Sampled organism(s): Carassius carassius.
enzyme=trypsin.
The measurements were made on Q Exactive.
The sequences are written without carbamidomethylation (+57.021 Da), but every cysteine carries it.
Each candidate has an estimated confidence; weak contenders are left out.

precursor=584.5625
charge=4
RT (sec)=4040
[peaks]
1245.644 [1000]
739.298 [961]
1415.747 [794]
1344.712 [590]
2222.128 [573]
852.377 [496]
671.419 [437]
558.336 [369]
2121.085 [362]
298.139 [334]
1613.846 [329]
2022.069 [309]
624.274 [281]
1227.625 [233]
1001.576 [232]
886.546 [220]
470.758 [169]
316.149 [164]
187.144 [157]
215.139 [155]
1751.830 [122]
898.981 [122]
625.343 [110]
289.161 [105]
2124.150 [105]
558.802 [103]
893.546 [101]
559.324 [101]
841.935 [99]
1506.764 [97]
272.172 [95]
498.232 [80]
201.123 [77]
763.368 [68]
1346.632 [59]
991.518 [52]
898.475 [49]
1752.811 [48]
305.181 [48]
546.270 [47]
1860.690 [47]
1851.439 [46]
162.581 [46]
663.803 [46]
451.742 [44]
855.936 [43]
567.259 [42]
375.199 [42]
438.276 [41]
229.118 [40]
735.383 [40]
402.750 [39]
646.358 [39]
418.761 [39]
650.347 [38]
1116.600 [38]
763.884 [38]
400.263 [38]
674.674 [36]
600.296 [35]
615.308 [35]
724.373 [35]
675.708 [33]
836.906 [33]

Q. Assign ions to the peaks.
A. a2 at 187.144 | internal TV at 201.123 | b2 at 215.139 | internal VE at 229.118 | y2 at 272.172 | y3 at 400.263 | b8-H2O^2 at 451.742 | y5 at 558.336 | y10^2 at 558.802 | y6 at 671.419 | y18^3 at 674.674 | y16-H3PO4^2 at 841.935 | y8 at 886.546 | b9-H3PO4 at 893.546 | y17-H3PO4^2 at 898.475 | b9 at 991.518 | y9 at 1001.576 | y10 at 1116.600 | y11-H2O at 1227.625 | y11 at 1245.644 | y12 at 1344.712 | y13 at 1415.747 | y15 at 1613.846 | y19 at 2121.085 | y20-H3PO4 at 2124.150 | y20 at 2222.128

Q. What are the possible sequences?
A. LTVKLS(ph)PTAVEDDSKLSAKPR - 99%